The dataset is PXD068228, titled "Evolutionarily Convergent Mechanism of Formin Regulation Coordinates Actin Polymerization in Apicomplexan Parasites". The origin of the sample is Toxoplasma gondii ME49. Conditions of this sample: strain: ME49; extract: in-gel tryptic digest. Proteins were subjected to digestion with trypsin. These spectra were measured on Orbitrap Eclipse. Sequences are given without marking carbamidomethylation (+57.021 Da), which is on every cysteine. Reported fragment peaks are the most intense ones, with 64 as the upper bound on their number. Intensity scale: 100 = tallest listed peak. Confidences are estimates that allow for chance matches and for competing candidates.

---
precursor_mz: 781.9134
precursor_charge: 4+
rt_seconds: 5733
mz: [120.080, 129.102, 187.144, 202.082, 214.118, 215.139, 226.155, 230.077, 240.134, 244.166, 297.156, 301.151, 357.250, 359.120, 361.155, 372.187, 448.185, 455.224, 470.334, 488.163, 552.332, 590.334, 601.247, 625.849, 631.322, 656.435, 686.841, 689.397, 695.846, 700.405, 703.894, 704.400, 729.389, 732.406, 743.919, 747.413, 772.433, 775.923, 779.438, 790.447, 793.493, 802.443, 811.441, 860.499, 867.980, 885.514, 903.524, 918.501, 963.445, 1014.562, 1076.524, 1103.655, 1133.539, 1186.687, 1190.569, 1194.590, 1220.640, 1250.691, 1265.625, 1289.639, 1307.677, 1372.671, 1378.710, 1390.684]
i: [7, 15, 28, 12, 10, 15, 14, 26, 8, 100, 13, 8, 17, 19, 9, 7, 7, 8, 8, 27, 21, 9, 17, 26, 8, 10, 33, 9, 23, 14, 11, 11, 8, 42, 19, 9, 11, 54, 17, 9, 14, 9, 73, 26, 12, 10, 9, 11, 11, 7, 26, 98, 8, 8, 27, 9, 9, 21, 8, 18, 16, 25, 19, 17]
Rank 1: NDEELSKFLGGVTIASGGVM(+15.99)PNVHSVLLPK [near certain]
Modified residues: oxidation on M20
Elemental formula: C138H226N36O44S
Calculated monoisotopic mass: 3123.6274 Da
Precursor mass error: -0.9 ppm
Intensity explained: 81%
Cleavages seen: 21 of 29
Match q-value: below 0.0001
Residues whose order the peaks leave open: N1-D2, S6-F8, G18-V19, P21-V23, S25-V26, P29-K30
Annotated peaks: {"imm F": 120.080, "y_1-18": 129.102, "internal TI-28": 187.144, "a_2": 202.082, "internal NV": 214.118, "internal TI": 215.139, "y_2-18": 226.155, "b_2": 230.077, "y_2": 244.166, "internal SGGV": 301.151, "y_3": 357.250, "b_3": 359.120, "internal GGVM(+15.99)": 361.155, "y_4": 470.334, "b_4": 488.163, "y_10^2+": 552.332, "b_5": 601.247, "y_11^2+": 625.849, "y_6": 656.435, "b_13-18^2+": 686.841, "b_13^2+": 695.846, "y_14-64^2+": 700.405, "y_13^2+": 703.894, "y_13^2+ M+1": 704.400, "y_14^2+": 732.406, "y_15-64^2+": 743.919, "y_15^2+": 775.923, "y_16-64^2+": 779.438, "y_7": 793.493, "y_16^2+": 811.441, "y_17^2+": 867.980, "y_18^2+": 918.501, "b_8": 963.445, "b_9": 1076.524, "y_10": 1103.655, "b_10": 1133.539, "y_11-64": 1186.687, "b_11": 1190.569, "y_11": 1250.691, "b_12": 1289.639, "b_13-18": 1372.671, "b_13": 1390.684}